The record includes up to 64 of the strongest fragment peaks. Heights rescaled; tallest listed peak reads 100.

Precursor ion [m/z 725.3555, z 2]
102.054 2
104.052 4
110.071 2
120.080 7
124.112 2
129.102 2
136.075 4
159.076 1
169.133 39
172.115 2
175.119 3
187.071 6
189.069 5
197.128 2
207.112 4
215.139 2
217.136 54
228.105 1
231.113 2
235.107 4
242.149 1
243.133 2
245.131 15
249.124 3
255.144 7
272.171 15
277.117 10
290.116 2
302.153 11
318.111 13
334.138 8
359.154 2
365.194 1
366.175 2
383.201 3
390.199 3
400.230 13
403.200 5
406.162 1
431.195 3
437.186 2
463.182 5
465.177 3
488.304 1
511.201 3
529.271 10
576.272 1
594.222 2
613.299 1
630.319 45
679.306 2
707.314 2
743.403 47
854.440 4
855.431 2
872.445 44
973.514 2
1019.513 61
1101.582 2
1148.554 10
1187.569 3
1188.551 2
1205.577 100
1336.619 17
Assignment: IMGEFEITEQPR
Probability correct: 99%
Modified residues: none
Elemental formula: C63H100N16O21S
Share of listed intensity explained: 86%
Bonds covered: 11 of 11
Residues whose order the peaks leave open: none
Interpreted peaks:
102.054 2 imm(E)
104.052 4 imm(M)
110.071 2 n/a
120.080 7 imm(F)
124.112 2 n/a
129.102 2 n/a
136.075 4 n/a
159.076 1 int GE-CO
169.133 39 n/a
172.115 2 n/a
175.119 3 y1
187.071 6 int GE
189.069 5 int MG
197.128 2 int IT-H2O
207.112 4 n/a
215.139 2 int IT
217.136 54 a2
228.105 1 n/a
231.113 2 n/a
235.107 4 n/a
242.149 1 n/a
243.133 2 int EI
245.131 15 b2
249.124 3 int EF-CO
255.144 7 y2-NH3
272.171 15 y2
277.117 10 int EF
290.116 2 n/a
302.153 11 b3
318.111 13 int MGE
334.138 8 int GEF
359.154 2 int TEQ
365.194 1 n/a
366.175 2 n/a
383.201 3 y3-NH3
390.199 3 int FEI
400.230 13 y3
403.200 5 a4
406.162 1 int EFE
431.195 3 b4
437.186 2 n/a
463.182 5 int GEFE
465.177 3 int MGEF
488.304 1 n/a
511.201 3 n/a
529.271 10 y4
576.272 1 n/a
594.222 2 n/a
613.299 1 n/a
630.319 45 y5
679.306 2 n/a
707.314 2 n/a
743.403 47 y6
854.440 4 y7-H2O
855.431 2 n/a
872.445 44 y7
973.514 2 n/a
1019.513 61 y8
1101.582 2 n/a
1148.554 10 y9
1187.569 3 y10-H2O
1188.551 2 y10-NH3
1205.577 100 y10
1336.619 17 y11

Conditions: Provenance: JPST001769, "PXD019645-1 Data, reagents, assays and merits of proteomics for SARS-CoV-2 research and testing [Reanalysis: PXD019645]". The enzyme used for digestion was trypsin. Spectra from Orbitrap Fusion Lumos.